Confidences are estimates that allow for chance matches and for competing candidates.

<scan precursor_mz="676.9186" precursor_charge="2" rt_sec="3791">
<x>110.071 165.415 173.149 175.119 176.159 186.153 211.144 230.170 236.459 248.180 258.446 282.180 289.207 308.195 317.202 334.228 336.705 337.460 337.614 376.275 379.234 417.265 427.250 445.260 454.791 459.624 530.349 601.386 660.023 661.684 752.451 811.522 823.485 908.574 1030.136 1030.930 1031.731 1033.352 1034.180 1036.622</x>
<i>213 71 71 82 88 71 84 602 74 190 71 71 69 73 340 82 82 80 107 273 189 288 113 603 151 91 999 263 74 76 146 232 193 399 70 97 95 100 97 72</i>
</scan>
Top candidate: (tmt)-SQPPLAPGK(tmt)
Match probability: 99%
Elemental formula: C56[13C]8H107N13[15N]2O16 | Theoretical neutral mass: 1351.8229 Da | Error: -0.2 ppm | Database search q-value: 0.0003 | Protein match: AT-rich interactive domain-containing protein 1B (Arid1b, E9Q4N7) | Residues: 717-725 | Taxon: Mus musculus | Observed mass: 1351.823 Da
Peak labels: 211.144: int. PL, 230.170: whole tag, 282.180: int. PLA, 289.207: a(1), 308.195: int. PPL, 317.202: b(1), 376.275: y(1), 379.234: int. PPLA, 417.265: a(2), 427.250: b(2)-H2O, 445.260: b(2), 454.791: y(7)++, 530.349: y(3), 601.386: y(4), 752.451: b(5), 811.522: y(6), 823.485: b(6), 908.574: y(7)

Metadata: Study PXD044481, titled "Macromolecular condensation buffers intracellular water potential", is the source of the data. The sample derives from Mus musculus. The peptides result from digestion with trypsin. Fragment spectra were generated by HCD and measured on Q Exactive.